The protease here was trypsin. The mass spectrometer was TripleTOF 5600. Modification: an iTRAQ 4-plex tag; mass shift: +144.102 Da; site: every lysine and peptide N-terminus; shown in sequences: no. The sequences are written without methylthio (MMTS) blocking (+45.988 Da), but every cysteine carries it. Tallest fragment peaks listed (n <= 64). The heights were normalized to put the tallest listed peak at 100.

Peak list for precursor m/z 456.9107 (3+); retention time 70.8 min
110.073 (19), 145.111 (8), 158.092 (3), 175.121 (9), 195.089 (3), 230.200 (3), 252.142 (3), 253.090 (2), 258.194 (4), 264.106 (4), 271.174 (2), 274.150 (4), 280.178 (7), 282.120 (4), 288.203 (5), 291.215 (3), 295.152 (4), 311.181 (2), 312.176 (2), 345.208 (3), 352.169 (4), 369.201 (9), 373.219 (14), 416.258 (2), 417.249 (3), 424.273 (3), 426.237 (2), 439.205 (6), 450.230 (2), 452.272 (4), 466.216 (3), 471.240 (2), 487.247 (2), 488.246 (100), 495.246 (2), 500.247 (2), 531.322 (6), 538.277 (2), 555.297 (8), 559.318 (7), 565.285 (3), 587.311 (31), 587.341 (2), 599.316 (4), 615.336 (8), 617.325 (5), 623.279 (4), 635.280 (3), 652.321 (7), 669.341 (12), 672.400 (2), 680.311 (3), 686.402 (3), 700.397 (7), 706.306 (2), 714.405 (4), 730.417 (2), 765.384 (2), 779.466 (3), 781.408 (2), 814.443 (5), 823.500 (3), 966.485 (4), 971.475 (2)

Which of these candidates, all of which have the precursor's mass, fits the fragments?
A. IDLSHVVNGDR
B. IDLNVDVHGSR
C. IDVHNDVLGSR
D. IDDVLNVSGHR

Answer: D, IDDVLNVSGHR. Matched fragment ions of the b and y series: 3 for A, 5 for B, 4 for C and 11 for D.

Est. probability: 0.99
Peak assignments:
m/z 175.121: y1
m/z 312.176: y2
m/z 369.201: y3
m/z 555.297: y5
m/z 669.341: y6
m/z 258.194: b1
m/z 373.219: b2
m/z 488.246: b3
m/z 587.311: b4
m/z 700.397: b5
m/z 814.443: b6
m/z 158.092: y1-NH3
m/z 295.152: y2-NH3
m/z 352.169: y3-NH3
m/z 439.205: y4-NH3
m/z 538.277: y5-NH3
m/z 652.321: y6-NH3
m/z 230.200: a1
m/z 559.318: a4
m/z 672.400: a5
m/z 264.106: SGH-H2O internal
m/z 282.120: SGH internal
m/z 110.073: imm. H